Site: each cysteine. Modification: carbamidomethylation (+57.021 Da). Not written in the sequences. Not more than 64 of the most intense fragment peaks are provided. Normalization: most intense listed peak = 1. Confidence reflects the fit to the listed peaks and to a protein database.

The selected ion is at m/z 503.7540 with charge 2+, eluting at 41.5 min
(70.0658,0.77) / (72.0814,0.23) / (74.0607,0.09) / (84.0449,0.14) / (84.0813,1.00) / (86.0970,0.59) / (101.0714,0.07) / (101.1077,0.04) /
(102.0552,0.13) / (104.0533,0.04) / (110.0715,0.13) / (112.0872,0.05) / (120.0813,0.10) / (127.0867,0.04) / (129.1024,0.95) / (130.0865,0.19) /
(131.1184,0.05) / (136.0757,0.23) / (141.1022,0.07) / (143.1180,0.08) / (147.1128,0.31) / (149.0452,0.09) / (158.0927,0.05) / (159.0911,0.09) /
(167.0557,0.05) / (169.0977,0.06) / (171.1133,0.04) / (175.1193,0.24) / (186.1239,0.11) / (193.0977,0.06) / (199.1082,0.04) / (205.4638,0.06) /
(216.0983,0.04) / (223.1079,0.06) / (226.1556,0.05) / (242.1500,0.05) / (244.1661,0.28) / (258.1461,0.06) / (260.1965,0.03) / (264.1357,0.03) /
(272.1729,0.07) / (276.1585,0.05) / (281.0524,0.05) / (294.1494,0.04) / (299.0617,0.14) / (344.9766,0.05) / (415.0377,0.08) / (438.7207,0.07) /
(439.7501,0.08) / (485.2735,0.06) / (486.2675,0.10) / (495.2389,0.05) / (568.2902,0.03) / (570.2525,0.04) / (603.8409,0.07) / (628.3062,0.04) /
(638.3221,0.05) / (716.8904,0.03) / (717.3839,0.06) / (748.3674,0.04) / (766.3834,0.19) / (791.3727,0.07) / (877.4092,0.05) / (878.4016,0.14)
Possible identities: {"KSYGNFYK": "90%"}
Molecular formula: C48H67N11O13
Monoisotopic mass: 1005.4920 Da
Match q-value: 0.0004
Residues whose order the peaks leave open: G4-Y7
What each peak is: 84.0813 K-NH3 immonium | 101.1077 a1 | 120.0813 F immonium | 129.1024 y1-H2O | 130.0865 y1-NH3 | 136.0757 Y immonium | 147.1128 y1 | 199.1082 b2-NH3 | 495.2389 parent-NH3^2+ | 628.3062 y5 | 791.3727 y6 | 878.4016 y7

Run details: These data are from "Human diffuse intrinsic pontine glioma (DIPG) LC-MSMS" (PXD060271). The sample was obtained from Homo sapiens. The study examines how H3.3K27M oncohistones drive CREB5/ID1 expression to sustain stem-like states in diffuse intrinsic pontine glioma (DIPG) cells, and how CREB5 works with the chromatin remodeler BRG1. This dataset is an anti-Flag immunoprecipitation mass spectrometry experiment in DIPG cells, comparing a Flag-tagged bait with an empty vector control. Digestion enzyme: trypsin. Recorded with HCD fragmentation (instrument: Q Exactive HF).